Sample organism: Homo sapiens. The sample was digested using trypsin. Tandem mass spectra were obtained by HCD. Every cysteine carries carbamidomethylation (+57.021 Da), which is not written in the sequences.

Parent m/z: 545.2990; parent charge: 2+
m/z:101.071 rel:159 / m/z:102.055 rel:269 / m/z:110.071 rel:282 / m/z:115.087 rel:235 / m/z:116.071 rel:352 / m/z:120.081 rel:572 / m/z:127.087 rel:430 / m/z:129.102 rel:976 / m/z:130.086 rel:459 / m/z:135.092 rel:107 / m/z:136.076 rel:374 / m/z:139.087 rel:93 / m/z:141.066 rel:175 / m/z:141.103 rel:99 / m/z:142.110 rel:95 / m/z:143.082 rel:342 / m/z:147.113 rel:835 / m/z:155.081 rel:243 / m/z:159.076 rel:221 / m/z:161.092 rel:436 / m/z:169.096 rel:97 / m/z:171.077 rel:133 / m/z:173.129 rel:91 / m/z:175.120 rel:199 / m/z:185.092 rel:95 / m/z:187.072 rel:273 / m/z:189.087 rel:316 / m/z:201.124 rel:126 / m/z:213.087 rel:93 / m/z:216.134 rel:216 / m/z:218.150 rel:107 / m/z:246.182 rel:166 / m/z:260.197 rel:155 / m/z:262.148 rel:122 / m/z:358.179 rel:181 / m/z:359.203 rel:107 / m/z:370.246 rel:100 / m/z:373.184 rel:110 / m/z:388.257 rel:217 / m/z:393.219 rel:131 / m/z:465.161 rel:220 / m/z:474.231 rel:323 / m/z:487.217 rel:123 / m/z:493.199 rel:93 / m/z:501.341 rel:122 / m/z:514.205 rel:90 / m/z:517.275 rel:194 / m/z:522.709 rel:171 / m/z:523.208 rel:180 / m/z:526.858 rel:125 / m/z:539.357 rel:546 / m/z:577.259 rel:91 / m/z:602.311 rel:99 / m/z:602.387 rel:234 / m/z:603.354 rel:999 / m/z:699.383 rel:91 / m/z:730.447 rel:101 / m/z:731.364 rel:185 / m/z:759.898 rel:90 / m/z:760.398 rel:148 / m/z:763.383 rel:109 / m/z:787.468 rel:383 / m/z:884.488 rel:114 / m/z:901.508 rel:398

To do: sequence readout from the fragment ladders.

The neutral mass calculated from the precursor m/z 545.2990 and charge 2+ is 1088.583 Da.

y ladder, read from the C-terminal end, beginning with water plus a proton (19.018):
y1 147.113: +128.095 = K
y2 260.197: +113.084 = L/I
y3 388.257: +128.060 = Q
y4 501.341: +113.084 = L/I
y5 602.387: +101.046 = T
y6 730.447: +128.060 = Q
y7 787.468: +57.021 = G
y8 901.508: +114.040 = N
From the end of the y ladder to the whole peptide (MH+): 188.08 = a gap consistent with S + T

These singly charged ions give only part of the sequence: <gap 188.08>NGQTLQLK. I and L are not distinguished.

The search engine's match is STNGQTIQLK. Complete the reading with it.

188.08: ST, 188.080 by calculation
The peptide's calculated mass is 1088.583 Da.

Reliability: 99%
Interpreted peaks: 129.102 -> y1-H2O, 147.113 -> y1, 130.086 -> y1-NH3, 161.092 -> a2, 901.508 -> y8, 787.468 -> y7, 189.087 -> b2, 602.387 -> y5, 388.257 -> y3, 101.071 -> imm Q, 260.197 -> y2, 171.077 -> b2-H2O, 501.341 -> y4, 884.488 -> y8-NH3, 730.447 -> y6, 370.246 -> y3-H2O